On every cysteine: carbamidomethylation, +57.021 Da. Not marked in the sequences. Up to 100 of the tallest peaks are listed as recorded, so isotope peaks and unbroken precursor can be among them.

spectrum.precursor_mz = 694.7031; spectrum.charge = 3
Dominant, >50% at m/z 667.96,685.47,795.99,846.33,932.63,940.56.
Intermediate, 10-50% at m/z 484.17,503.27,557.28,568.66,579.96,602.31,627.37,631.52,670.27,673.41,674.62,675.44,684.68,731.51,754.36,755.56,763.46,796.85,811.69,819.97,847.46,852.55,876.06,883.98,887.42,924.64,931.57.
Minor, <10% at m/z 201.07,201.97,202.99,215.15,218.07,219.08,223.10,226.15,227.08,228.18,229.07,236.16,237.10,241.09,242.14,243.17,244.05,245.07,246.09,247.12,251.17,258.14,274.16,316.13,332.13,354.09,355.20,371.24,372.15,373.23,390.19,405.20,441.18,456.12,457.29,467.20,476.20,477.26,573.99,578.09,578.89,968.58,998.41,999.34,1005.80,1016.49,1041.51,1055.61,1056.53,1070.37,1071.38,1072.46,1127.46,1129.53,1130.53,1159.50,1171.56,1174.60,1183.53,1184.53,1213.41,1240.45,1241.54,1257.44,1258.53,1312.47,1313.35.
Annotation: y12++ (763.46); y13++ +L (819.97); y14++ +Q (883.98); y15++ +L (940.56); y15+++ (627.37); b3 +AML (316.13); b5 +QL (557.28); b6 +L (670.27); b10++ (578.89); b16++ (968.58); y2-H2O (242.14); y15-H2O++ (931.57); b13++ or y12-H2O++ (754.36)
Putative peptide: AMLQLLQDKDTYSW[Oxidation]LLK - 65%
Observed mass: 2081.087 Da

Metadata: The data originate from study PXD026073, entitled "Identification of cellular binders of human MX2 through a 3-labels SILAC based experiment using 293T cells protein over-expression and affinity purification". Organism(s): Homo sapiens. Digested with trypsin. Instrument = LTQ Orbitrap Velos. Low-resolution MS/MS; allow 0.5 m/z on fragment masses.